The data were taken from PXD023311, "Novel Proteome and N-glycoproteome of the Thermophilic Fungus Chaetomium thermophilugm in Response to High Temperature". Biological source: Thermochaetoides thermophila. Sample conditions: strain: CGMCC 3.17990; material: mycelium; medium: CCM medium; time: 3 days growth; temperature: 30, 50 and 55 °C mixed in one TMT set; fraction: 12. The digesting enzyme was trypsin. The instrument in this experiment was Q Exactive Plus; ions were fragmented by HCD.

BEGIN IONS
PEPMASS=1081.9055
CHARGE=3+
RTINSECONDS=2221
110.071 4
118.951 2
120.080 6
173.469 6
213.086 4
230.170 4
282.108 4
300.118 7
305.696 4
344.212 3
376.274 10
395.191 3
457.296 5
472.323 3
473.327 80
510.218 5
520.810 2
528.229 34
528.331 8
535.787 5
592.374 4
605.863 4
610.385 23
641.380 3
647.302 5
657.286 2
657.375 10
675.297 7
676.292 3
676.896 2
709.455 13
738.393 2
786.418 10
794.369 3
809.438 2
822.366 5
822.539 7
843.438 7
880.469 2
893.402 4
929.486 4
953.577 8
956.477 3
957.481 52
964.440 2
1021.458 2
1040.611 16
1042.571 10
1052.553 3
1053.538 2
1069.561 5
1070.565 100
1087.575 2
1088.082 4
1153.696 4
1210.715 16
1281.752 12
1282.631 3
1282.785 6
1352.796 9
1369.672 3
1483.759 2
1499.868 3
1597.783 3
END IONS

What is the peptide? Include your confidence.
[TMT6plex]-NIAEEGNIPDSLDFFAAGLSMIVHPK[TMT6plex] (confidence 0.99)

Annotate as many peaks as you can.
1070.565 b8 | 473.327 y2 | 957.481 b7 | 528.229 int(PDSLD) | 610.385 y3 | 1210.715 y9 | 1040.611 y7 | 709.455 y4 | 1281.752 y10 | 657.375 b4 | 376.274 y1 | 786.418 b5 | 1042.571 a8 | 1352.796 y11 | 953.577 y6 | 528.331 b3 | 822.539 y5 | 843.438 b6 | 300.118 int(PDS) | 675.297 int(PDSLDF) | 120.080 Imm-F | 457.296 b2 | 929.486 a7 | 213.086 int(PD) | 592.374 y3-H2O | 110.071 Imm-H | 305.696 y3++ | 1088.082 y18++ isotope | 282.108 int(PDS-H2O) | 230.170 tag ion | 1153.696 y8 | 605.863 y9++ | 1499.868 y12 | 1052.553 b8-H2O | 1597.783 b13 | 344.212 b1 | 1369.672 b11 | 641.380 y10++ | 520.810 y7++ | 1053.538 b8-NH3 | 1087.575 y18++ | 676.896 y11++